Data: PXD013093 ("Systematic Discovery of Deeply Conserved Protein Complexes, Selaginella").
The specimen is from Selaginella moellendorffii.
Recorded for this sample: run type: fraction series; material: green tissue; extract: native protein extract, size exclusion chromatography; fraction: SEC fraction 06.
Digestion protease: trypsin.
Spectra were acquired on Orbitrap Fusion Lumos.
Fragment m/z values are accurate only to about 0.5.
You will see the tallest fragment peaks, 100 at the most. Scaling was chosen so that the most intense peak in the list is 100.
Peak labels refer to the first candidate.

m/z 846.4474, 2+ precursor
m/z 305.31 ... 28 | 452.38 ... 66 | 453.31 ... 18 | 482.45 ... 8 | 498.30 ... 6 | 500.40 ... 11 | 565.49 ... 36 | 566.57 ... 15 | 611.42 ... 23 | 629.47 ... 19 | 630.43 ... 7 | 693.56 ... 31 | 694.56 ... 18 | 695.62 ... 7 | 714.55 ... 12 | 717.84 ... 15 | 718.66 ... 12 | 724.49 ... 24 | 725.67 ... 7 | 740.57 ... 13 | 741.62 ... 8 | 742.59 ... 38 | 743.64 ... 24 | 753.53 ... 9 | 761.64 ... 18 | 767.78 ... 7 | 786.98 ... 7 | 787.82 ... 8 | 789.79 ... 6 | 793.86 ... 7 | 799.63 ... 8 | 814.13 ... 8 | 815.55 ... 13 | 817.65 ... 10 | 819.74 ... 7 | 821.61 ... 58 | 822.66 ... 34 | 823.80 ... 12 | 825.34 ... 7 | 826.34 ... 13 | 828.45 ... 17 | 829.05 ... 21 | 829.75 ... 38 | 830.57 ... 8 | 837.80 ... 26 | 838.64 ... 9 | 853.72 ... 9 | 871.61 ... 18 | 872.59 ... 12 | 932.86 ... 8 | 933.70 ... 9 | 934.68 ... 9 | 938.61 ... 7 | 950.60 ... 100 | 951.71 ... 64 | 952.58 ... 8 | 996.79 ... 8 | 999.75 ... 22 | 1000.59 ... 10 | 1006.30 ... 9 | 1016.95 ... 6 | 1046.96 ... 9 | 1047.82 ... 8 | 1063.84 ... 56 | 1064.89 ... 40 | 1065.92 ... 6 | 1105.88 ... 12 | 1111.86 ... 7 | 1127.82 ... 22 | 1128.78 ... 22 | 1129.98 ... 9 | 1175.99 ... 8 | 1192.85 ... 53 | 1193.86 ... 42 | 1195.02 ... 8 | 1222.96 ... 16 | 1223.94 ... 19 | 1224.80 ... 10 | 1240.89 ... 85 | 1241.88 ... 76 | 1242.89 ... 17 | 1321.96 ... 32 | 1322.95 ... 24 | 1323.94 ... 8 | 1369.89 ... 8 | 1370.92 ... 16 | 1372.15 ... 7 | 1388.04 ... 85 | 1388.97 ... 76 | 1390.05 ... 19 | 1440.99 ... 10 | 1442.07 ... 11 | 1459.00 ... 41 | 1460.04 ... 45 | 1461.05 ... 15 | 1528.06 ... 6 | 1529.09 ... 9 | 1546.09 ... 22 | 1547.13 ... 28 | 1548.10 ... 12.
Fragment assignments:
ion	m/z
y3	305.31
y4	452.38
y5	565.49
y6	693.56
y7	821.61
y8	950.60
y9	1063.84
y10	1192.85
y11	1321.96
y13^2	761.64
b5	500.40
b6	629.47
b7	742.59
b8	871.61
b9	999.75
b10	1127.82
b11	1240.89
b12	1388.04
b13	1459.00
b14	1546.09
b5-H2O	482.45
b6-H2O	611.42
b7-H2O	724.49
b12-H2O	1369.89
b12-NH3	1370.92
b13-H2O	1440.99
b14-H2O	1528.06
a7	714.55
prec-H2O^2	837.80
y4 13C	453.31
y5 13C	566.57
b6 13C	630.43
b7-H2O 13C	725.67
b7 13C	743.64
y7 13C	822.66
b8 13C	872.59
y8 13C	951.71
b9 13C	1000.59
y9 13C	1064.89
y10 13C	1193.86
b11 13C	1241.88
y11 13C	1322.95
b12 13C	1388.97
b13 13C	1460.04
Likeliest peptide: GLSLEEIEQQLFASK - very high
Mods: none | Molecular formula: C75H122N18O26 | Theoretical neutral mass: 1690.8778 Da | Mass error: +1.5 ppm | Explained intensity: 70% | Bond coverage: 12 of 14 | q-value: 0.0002 | Residues the ladder does not order: G1-L2, S3-L4